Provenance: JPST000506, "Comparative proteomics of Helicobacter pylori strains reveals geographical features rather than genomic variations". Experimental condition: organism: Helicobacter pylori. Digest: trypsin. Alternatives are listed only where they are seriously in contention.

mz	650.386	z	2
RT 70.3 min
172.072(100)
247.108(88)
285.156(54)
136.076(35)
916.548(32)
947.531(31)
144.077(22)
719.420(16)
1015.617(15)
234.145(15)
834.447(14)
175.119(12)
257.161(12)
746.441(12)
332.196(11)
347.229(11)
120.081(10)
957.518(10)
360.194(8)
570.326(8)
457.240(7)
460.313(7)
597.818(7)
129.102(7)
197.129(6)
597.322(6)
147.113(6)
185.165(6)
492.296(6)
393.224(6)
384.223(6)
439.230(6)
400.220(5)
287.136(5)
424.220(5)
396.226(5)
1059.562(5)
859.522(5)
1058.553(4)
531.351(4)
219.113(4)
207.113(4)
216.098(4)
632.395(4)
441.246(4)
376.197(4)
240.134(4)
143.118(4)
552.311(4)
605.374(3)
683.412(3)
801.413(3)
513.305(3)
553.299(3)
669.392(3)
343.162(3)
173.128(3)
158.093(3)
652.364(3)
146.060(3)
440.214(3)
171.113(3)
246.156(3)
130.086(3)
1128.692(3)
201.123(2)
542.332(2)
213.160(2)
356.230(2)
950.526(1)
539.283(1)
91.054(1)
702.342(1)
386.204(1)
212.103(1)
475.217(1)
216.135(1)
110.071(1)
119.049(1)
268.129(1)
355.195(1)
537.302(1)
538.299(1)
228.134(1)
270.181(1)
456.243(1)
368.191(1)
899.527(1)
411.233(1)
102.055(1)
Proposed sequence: [+57.0215]-GGLVGINTAIISK
How sure: 0.65
Alternatives: none found
Ions assigned:
- 129.102: y1-H2O
- 130.086: y1-NH3
- 143.118: internal GL-CO
- 144.077: a2
- 147.113: y1
- 171.113: internal GL
- 172.072: b2
- 173.128: internal IS-CO
- 185.165: internal LV-CO
- 201.123: internal IS
- 213.160: internal LV
- 216.098: internal NT
- 216.135: y2-H2O
- 228.134: internal IN
- 234.145: y2
- 257.161: a3
- 270.181: internal GLV
- 285.156: b3
- 287.136: internal NTA
- 347.229: y3
- 356.230: a4
- 384.223: b4
- 386.204: internal GINT
- 400.220: internal INTA
- 441.246: b5
- 460.313: y4
- 531.351: y5
- 632.395: y6
- 746.441: y7
- 859.522: y8
- 899.527: y9-NH3
- 916.548: y9
- 1015.617: y10
- 1128.692: y11